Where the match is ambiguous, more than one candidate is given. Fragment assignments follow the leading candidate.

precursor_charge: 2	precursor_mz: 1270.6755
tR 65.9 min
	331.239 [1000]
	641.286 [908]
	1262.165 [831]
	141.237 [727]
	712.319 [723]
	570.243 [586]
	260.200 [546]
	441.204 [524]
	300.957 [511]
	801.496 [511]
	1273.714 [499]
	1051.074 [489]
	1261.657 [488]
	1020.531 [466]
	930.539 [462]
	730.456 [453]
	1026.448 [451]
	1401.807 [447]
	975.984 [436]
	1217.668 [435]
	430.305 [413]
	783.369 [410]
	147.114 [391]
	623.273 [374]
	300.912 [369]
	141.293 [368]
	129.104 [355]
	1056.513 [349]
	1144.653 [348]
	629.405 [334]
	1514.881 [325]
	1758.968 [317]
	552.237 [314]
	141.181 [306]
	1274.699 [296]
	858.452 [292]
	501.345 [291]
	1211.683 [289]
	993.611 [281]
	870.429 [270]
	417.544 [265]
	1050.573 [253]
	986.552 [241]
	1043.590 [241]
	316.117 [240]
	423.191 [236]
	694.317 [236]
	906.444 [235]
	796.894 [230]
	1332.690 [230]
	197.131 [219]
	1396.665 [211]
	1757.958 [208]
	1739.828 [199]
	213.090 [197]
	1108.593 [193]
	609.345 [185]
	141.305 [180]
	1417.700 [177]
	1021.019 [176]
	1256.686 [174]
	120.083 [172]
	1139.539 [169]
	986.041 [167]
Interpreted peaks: 129.104 y1-H2O; 147.114 y1; 213.090 b2; 260.200 y2; 316.117 DEA internal; 331.239 y3; 423.191 b4-H2O; 430.305 y4; 441.204 b4; 501.345 y5; 552.237 b5-H2O; 570.243 b5; 623.273 b6-H2O; 629.405 y7; 641.286 b6; 694.317 b7-H2O; 712.319 b7; 730.456 y8; 783.369 b8; 796.894 b15-H2O²⁺; 801.496 y9; 870.429 b16²⁺; 930.539 y10; 975.984 b19-H2O²⁺; 986.041 y20²⁺; 1026.448 b10; 1050.573 y21²⁺; 1051.074 y21²⁺ iso1; 1139.539 b11; 1144.653 y12; 1256.686 y13-NH3; 1261.657 precursor-H2O²⁺; 1262.165 precursor-NH3²⁺; 1273.714 y13; 1396.665 b13; 1401.807 y14; 1514.881 y15; 1739.828 b16; 1757.958 y17; 1758.968 y17 iso1
Best hit: (+26.02)-EGLDEAAANELKETLEATGAAVALK (90%)
Mods: an acetaldehyde adduct on the N-terminus | Monoisotopic mass: 2539.3017 Da | Explained intensity: 69% | Bond coverage: 19 of 24 | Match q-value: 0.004 | Residues whose order the peaks leave open: E1-G2, L3-D4, N9-E10, T14-L15, G19-A20

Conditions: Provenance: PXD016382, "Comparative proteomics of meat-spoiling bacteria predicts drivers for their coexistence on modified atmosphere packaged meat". Recorded for this sample: material: bacterial cells; medium: meat simulation medium; time: exponential growth phase. Digested with trypsin. MS2 spectra: HCD, acquired on Q Exactive HF-X.